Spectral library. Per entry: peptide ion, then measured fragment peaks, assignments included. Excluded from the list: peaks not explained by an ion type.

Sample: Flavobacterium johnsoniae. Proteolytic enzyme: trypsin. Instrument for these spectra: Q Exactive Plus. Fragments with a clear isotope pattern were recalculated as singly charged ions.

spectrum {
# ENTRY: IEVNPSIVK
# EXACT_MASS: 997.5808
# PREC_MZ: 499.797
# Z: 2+
70.0656 5.5 "P immonium"
72.0814 9.7 "V immonium"
84.0815 4.7 "K-NH3 immonium"
86.0969 100.0 "L/I immonium"
87.0558 4.0 "N immonium"
102.0556 8.2 "E immonium"
129.1020 10.8 "y1-H2O"
130.0858 1.6 "y1-NH3"
147.1128 6.8 "y1"
214.1194 3.8 "int VN"
215.1387 44.8 "a2"
243.1337 39.2 "b2"
246.1822 1.9 "y2"
280.1654 1.9 "int PSI-H2O"
298.1747 3.2 "int PSI"
342.2020 1.8 "b3"
397.2457 1.9 "int PSIV"
398.2032 2.0 "int VNPS"
525.3373 1.7 "y5-H2O"
543.3510 24.3 "y5"
657.3918 13.7 "y6"
756.4612 48.0 "y7"
867.4923 3.7 "y8-H2O"
868.4827 2.3 "y8-NH3"
885.5015 23.7 "y8"
}
Chance of being right: 0.99

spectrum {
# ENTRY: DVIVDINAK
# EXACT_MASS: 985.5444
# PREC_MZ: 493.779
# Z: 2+
72.0813 19.7 "V immonium"
84.0813 12.8 "K-NH3 immonium"
86.0968 100.0 "L/I immonium"
87.0556 5.0 "N immonium"
129.1021 26.5 "y1-H2O"
130.0857 6.3 "y1-NH3"
147.1127 10.4 "y1"
187.1075 46.0 "a2"
215.1021 24.1 "b2"
218.1497 3.9 "y2"
328.1866 9.5 "b3"
332.1915 5.1 "y3"
414.1973 2.7 "int DINA"
445.2759 7.0 "y4"
560.3046 24.4 "y5"
659.3717 24.1 "y6"
772.4521 14.5 "y7"
}
Chance of being right: 0.99